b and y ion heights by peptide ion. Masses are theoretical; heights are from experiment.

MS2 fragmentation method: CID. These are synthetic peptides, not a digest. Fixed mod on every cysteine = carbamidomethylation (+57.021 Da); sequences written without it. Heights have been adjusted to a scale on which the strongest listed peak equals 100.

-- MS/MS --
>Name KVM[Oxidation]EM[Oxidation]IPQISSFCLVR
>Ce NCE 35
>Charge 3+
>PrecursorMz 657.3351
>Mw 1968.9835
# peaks
274.1874(9%) y2
347.6889(3%) y5 2+
375.2061(3%) b3
382.6877(4%) b6 2+
387.2714(5%) y3
431.2141(5%) b7 2+
434.7209(7%) y7 2+
491.2629(7%) y8 2+
495.2434(32%) b8 2+
504.2487(2%) b4
547.3021(26%) y4
551.7854(100%) b9 2+
595.3014(45%) b10 2+
603.8186(52%) y10 2+
638.8174(15%) b11 2+
651.2841(2%) b5
694.3705(40%) y5
712.3516(13%) b12 2+
764.3681(59%) b6
781.4025(41%) y6
792.3669(12%) b13 2+
798.3997(2%) y13 2+
848.9090(38%) b14 2+
861.4209(2%) b7
868.4346(68%) y7
871.9174(4%) y14 2+
898.4432(51%) b15 2+
981.5186(18%) y8
989.4794(23%) b8
1102.5635(8%) b9
1109.5771(2%) y9
1189.5956(1%) b10
1206.6300(1%) y10

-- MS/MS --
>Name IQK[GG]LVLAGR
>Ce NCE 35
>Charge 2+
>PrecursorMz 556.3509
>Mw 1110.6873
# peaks
175.1190(4%) y1
208.6344(3%) y4 2+
232.1404(20%) y2
242.1499(25%) b2
258.1686(1%) y5 2+
303.1775(36%) y3
314.7107(1%) y6 2+
416.2616(78%) y4
435.7796(35%) y7 2+
440.7844(1%) b7 2+
469.2951(2%) b8 2+
484.2878(50%) b3
499.8089(35%) y8 2+
515.3300(53%) y5
597.3719(20%) b4
628.4141(80%) y6
696.4403(34%) b5
809.5244(22%) b6
870.5519(100%) y7
880.5615(22%) b7
937.5829(3%) b8
998.6105(1%) y8

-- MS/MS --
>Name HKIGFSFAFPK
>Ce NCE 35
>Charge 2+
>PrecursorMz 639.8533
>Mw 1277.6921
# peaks
244.1656(15%) y2
266.1612(24%) b2
379.2452(12%) b3
391.2340(5%) y3
436.2667(2%) b4
462.2711(2%) y4
518.2742(2%) b9 2+
566.8005(2%) b10 2+
571.3239(27%) y10 2+
583.3351(4%) b5
609.3395(5%) y5
696.3715(6%) y6
817.4355(2%) b7
843.4399(5%) y7
888.4727(6%) b8
900.4614(49%) y8
1013.5455(100%) y9
1035.5410(35%) b9
1141.6405(6%) y10

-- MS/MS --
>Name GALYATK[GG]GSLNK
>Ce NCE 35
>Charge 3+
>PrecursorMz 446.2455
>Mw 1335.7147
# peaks
129.0659(1%) b2
242.1499(7%) b3
261.1557(1%) y2
374.2398(3%) y3
380.7192(11%) y6 2+
405.2133(4%) b4
410.2216(13%) b7 2+
431.2431(15%) y7 2+
461.2718(3%) y4
466.7616(15%) y8 2+
476.2504(3%) b5
482.2484(1%) b9 2+
518.2933(16%) y5
538.7904(7%) b10 2+
548.2933(66%) y9 2+
577.2980(3%) b6
595.8118(8%) b11 2+
604.8353(100%) y10 2+